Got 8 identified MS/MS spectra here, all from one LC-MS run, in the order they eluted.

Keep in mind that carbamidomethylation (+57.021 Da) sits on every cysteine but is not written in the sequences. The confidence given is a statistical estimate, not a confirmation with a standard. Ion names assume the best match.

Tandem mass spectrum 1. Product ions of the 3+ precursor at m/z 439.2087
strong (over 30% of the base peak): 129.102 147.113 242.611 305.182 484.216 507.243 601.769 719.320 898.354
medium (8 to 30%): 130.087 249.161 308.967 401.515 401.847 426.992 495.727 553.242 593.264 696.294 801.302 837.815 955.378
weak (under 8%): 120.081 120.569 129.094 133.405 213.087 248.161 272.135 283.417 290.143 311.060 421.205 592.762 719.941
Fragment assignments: 147.113 y1; 248.161 y2; 305.182 y3; 507.243 y5; 719.320 y7; 495.727 y9 2+; 553.242 y10 2+; 601.769 y11 2+; 401.515 y11 3+; 129.102 y1-H2O; 130.087 y1-NH3; 592.762 y11-H2O 2+; 213.087 internal PD; 272.135 internal DR; 484.216 internal PDRD; 696.294 internal PDRDPD; 593.264 y11-H2O 2+ iso1
Proposed peptides:
* LPDRDPDSDGTK (very strong)
Share of listed intensity explained: 73%
Bond coverage: 8 of 11
Taxon: Homo sapiens

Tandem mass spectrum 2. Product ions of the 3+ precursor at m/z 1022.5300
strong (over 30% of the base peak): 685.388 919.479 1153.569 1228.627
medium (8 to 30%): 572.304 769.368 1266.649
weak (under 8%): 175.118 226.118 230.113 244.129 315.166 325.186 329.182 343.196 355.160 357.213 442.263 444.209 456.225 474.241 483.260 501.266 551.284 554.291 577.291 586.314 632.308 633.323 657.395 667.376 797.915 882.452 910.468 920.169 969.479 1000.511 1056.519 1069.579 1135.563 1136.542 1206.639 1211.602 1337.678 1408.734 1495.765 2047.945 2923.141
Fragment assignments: 175.118 y1; 632.308 y6; 769.368 y7; 882.452 y8; 969.479 y9; 1056.519 y10; 1153.569 y11; 577.291 y11 2+; 1266.649 y12; 1337.678 y13; 1408.734 y14; 1495.765 y15; 797.915 y16 2+; 1135.563 y11-H2O; 1136.542 y11-NH3; 910.468 y18-NH3 2+; 230.113 internal SAA; 329.182 internal VSAA; 343.196 internal SAAI
Proposed peptides:
* [Carbamyl]-MWLQDMKPRKNVSAAIPSSIHGSANQR (strong)
Share of listed intensity explained: 40%
Bond coverage: 12 of 26
Taxon: Homo sapiens

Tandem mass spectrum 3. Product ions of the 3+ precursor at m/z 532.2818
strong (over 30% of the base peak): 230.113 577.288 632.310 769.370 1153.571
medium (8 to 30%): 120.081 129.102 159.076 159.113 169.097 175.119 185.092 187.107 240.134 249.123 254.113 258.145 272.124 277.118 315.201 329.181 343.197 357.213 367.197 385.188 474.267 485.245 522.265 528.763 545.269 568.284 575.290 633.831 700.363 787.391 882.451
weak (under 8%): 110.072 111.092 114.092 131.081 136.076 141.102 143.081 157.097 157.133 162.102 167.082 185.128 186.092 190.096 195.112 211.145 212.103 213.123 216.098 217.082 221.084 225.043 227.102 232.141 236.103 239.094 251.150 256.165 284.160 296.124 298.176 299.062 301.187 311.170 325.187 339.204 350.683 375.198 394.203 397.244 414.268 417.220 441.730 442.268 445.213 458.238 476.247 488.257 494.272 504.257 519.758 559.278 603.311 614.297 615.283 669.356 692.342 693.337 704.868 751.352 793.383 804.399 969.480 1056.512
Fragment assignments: 175.119 y1; 417.220 y3; 488.257 y4; 575.290 y5; 632.310 y6; 769.370 y7; 385.188 y7 2+; 882.451 y8; 441.730 y8 2+; 969.480 y9; 485.245 y9 2+; 1056.512 y10; 528.763 y10 2+; 1153.571 y11; 577.288 y11 2+; 633.831 y12 2+; 704.868 y14 2+; 187.107 b2; 258.145 b3; 329.181 b4; 442.268 b5; 614.297 y6-H2O; 615.283 y6-NH3; 751.352 y7-H2O; 519.758 y10-H2O 2+; 568.284 y11-H2O 2+; 169.097 b2-H2O; 240.134 b3-H2O; 311.170 b4-H2O; 159.113 a2; 301.187 a4; 414.268 a5; 131.081 internal SA-CO; 143.081 internal AA; 157.097 internal PS-CO; 157.133 internal AI-CO; 159.076 internal SA; 167.082 internal PS-H2O; 185.092 internal PS; 185.128 internal AI; 211.145 internal IP; 212.103 internal SAA-H2O; 216.098 internal GSA; 230.113 internal SAA; 251.150 internal IH; 254.113 internal PSS-H2O; 256.165 internal AAI; 272.124 internal PSS; 298.176 internal IPS; 343.197 internal SAAI; 522.265 internal PSSIH; 110.072 imm(H)
Proposed peptides:
* VSAAIPSSIHGSANQR (very strong)
Share of listed intensity explained: 72%
Bond coverage: 13 of 15
Taxon: Homo sapiens

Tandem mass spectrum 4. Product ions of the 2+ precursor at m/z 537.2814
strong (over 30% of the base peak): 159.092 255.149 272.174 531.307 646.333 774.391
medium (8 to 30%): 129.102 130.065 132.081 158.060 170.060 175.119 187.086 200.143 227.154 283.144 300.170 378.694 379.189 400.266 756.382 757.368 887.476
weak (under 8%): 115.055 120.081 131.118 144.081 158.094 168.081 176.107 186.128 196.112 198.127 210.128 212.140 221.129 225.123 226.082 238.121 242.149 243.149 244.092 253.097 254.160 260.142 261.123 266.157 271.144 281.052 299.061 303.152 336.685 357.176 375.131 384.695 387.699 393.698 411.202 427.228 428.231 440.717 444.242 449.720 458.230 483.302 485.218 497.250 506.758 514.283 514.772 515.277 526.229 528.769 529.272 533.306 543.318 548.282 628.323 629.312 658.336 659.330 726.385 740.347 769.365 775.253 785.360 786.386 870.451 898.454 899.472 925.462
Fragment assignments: 175.119 y1; 272.174 y2; 400.266 y3; 531.307 y4; 266.157 y4 2+; 646.333 y5; 774.391 y6; 387.699 y6 2+; 887.476 y7; 444.242 y7 2+; 300.170 b2; 428.231 b3; 158.094 y1-NH3; 254.160 y2-H2O; 514.283 y4-NH3; 628.323 y5-H2O; 629.312 y5-NH3; 756.382 y6-H2O; 757.368 y6-NH3; 378.694 y6-H2O 2+; 379.189 y6-NH3 2+; 870.451 y7-NH3; 411.202 b3-NH3; 526.229 b4-NH3; 785.360 b6-NH3; 528.769 parent-NH3 2+; 242.149 internal LQ; 244.092 internal QD; 260.142 internal MK; 357.176 internal LQD; 375.131 internal QDM; 159.092 imm(W); 529.272 parent-NH3 2+ iso1
Proposed peptides:
* WLQDMKPR (very strong)
Share of listed intensity explained: 63%
Bond coverage: 7 of 7
Taxon: Homo sapiens

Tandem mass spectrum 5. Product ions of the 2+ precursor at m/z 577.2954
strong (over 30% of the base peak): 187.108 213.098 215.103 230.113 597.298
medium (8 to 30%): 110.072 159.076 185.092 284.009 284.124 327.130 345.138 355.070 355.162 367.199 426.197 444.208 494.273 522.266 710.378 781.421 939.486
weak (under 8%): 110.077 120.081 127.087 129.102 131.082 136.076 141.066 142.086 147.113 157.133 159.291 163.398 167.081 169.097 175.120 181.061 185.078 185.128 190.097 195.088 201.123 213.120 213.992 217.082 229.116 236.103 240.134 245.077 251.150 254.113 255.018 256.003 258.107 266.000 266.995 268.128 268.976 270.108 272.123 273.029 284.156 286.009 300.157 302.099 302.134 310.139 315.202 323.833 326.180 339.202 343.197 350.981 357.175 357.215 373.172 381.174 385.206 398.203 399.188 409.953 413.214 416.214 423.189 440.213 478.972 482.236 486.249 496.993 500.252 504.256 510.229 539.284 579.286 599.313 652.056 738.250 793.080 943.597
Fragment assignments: 213.098 y2; 326.180 y3; 413.214 y4; 500.252 y5; 597.298 y6; 710.378 y7; 781.421 y8; 939.486 y10; 215.103 b2; 302.134 b3; 373.172 b4; 444.208 b5; 195.088 y2-H2O; 482.236 y5-H2O; 579.286 y6-H2O; 284.124 b3-H2O; 355.162 b4-H2O; 426.197 b5-H2O; 539.284 b6-H2O; 187.108 a2; 416.214 a5; 131.082 internal SA-CO; 141.066 internal SA-H2O; 157.133 internal AI-CO; 159.076 internal SA; 167.081 internal PS-H2O; 185.092 internal PS; 185.128 internal AI; 201.123 internal SI; 230.113 internal SAA; 251.150 internal IH; 254.113 internal PSS-H2O; 272.123 internal PSS; 343.197 internal SAAI; 385.206 internal IPSS; 522.266 internal PSSIH; 110.072 imm(H)
Proposed peptides:
* N[Deamidated]VSAAIPSSIHG (very strong)
Share of listed intensity explained: 73%
Bond coverage: 9 of 11
Taxon: Homo sapiens

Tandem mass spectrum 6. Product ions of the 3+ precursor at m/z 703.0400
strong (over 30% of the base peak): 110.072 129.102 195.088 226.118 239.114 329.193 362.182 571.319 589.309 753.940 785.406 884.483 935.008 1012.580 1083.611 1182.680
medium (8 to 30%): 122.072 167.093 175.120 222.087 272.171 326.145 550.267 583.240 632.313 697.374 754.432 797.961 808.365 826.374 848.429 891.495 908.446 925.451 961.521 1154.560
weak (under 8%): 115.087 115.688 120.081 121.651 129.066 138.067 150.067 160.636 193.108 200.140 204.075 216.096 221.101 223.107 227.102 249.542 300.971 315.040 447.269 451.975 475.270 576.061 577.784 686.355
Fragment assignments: 884.483 y8; 1012.580 y9; 1083.611 y10; 1182.680 y11; 753.940 y14 2+; 891.495 y17 2+; 935.008 y18 2+; 239.114 b2; 326.145 b3; 826.374 b8; 925.451 b9; 216.096 y2-H2O; 221.101 b2-H2O; 583.240 b6-H2O; 808.365 b8-H2O; 697.374 parent-NH3 3+; 200.140 internal AK; 226.118 internal PQ; 110.072 imm(H)
Proposed peptides:
* THSTSSPQVVAKIPKQSPQS (strong)
Share of listed intensity explained: 45%
Bond coverage: 8 of 19
Taxon: Homo sapiens

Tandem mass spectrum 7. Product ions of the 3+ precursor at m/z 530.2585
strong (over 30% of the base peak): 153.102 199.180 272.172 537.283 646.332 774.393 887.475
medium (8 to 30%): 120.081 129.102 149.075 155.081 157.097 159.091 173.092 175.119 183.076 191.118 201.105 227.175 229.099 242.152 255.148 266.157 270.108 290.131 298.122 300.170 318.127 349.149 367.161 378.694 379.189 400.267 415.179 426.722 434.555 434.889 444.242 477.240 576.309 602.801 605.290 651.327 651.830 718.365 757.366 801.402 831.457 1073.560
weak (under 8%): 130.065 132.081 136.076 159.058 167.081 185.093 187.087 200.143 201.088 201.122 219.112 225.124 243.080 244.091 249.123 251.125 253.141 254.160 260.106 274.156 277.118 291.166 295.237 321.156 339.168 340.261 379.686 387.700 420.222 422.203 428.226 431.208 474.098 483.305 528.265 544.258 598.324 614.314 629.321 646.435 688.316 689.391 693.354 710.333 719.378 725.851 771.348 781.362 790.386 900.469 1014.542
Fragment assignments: 175.119 y1; 272.172 y2; 400.267 y3; 266.157 y4 2+; 646.332 y5; 774.393 y6; 387.700 y6 2+; 887.475 y7; 444.242 y7 2+; 1073.560 y8; 537.283 y8 2+; 602.801 y9 2+; 651.327 y10 2+; 434.555 y10 3+; 201.088 b2; 254.160 y2-H2O; 255.148 y2-NH3; 757.366 y6-NH3; 378.694 y6-H2O 2+; 379.189 y6-NH3 2+; 183.076 b2-H2O; 270.108 b3-H2O; 367.161 b4-H2O; 173.092 a2; 157.097 internal SP-CO; 167.081 internal SP-H2O; 185.093 internal SP; 201.105 internal PM-CO; 229.099 internal PM; 242.152 internal LQ; 244.091 internal QD; 290.131 internal MW-CO; 300.170 internal WL; 318.127 internal MW; 415.179 internal PMW; 431.208 internal MWL; 528.265 internal PMWL; 771.348 internal PMWLQD; 159.091 imm(W); 434.889 y10 3+ iso1; 651.830 y10 2+ iso1
Proposed peptides:
* EASPMWLQDMKPR (very strong)
Share of listed intensity explained: 63%
Bond coverage: 11 of 12
Taxon: Homo sapiens

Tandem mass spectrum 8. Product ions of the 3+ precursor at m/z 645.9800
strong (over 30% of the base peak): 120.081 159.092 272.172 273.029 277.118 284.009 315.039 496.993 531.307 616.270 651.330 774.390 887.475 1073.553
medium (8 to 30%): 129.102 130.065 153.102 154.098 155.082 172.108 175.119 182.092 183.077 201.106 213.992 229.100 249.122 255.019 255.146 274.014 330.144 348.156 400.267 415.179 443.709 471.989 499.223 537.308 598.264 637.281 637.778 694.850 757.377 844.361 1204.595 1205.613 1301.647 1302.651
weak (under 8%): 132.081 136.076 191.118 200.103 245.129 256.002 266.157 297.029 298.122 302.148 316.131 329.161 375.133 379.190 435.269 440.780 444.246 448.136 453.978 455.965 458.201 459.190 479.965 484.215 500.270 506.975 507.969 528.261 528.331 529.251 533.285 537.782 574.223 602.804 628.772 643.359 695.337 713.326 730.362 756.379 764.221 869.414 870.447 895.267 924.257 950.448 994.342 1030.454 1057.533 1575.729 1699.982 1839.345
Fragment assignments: 175.119 y1; 272.172 y2; 400.267 y3; 531.307 y4; 266.157 y4 2+; 774.390 y6; 887.475 y7; 444.246 y7 2+; 1073.553 y8; 1204.595 y9; 602.804 y9 2+; 1301.647 y10; 651.330 y10 2+; 694.850 y11 2+; 730.362 y12 2+; 200.103 b2; 255.146 y2-NH3; 756.379 y6-H2O; 379.190 y6-NH3 2+; 870.447 y7-NH3; 182.092 b2-H2O; 183.077 b2-NH3; 329.161 b3-H2O; 330.144 b3-NH3; 458.201 b4-H2O; 459.190 b4-NH3; 616.270 b6-H2O; 713.326 b7-H2O; 844.361 b8-H2O; 1030.454 b9-H2O; 172.108 a2; 201.106 internal PM-CO; 229.100 internal PM; 249.122 internal FE-CO; 277.118 internal FE; 298.122 internal SPM-H2O; 316.131 internal SPM; 348.156 internal AFE; 375.133 internal QDM; 415.179 internal PMW; 528.261 internal PMWL; 120.081 imm(F); 159.092 imm(W); 757.377 y6-H2O iso1; 1302.651 y10 iso1
Proposed peptides:
* QAFEASPMWLQDMKPR at M+1 (strong)
Share of listed intensity explained: 63%
Bond coverage: 12 of 15
Taxon: Homo sapiens

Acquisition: The specimen is from Homo sapiens. Fragment ions were generated by HCD.